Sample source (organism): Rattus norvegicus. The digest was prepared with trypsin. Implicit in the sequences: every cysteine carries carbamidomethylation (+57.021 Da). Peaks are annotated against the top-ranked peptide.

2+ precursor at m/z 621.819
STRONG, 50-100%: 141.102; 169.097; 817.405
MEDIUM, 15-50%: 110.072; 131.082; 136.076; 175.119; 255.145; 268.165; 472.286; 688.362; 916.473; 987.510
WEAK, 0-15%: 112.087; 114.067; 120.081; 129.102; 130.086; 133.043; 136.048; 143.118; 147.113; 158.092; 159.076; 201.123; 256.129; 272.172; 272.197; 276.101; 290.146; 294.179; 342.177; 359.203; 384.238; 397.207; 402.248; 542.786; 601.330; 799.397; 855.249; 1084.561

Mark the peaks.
{"175.119": "y1 +R", "272.172": "y2 +P", "359.203": "y3 +S", "472.286": "y4 +L", "601.330": "y5 +E", "688.362": "y6 +S", "817.405": "y7 +E", "916.473": "y8 +V", "987.510": "y9 +A", "1084.561": "y10 +P", "542.786": "y10(2+)", "159.076": "b2 +SA", "256.129": "b3 +P", "158.092": "y1-NH3", "255.145": "y2-NH3", "342.177": "y3-NH3", "799.397": "y7-H2O", "131.082": "a2", "141.102": "internal AP-CO", "169.097": "internal AP", "201.123": "internal LS", "268.165": "internal PAV", "397.207": "internal PAVE", "112.087": "immonium R-NH3"}

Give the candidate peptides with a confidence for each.
SAPAVESELSPR
ID confidence: secure, 99%
Next best: -

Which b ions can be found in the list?
b2 and b3.

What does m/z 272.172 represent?
m/z 272.172 is assigned as y2, that is, the last 2 residues (PR), charge 1+.

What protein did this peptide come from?
Murinoglobulin-1 (Mug1, Q03626), residues 698 to 709.

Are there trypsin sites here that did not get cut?
None present.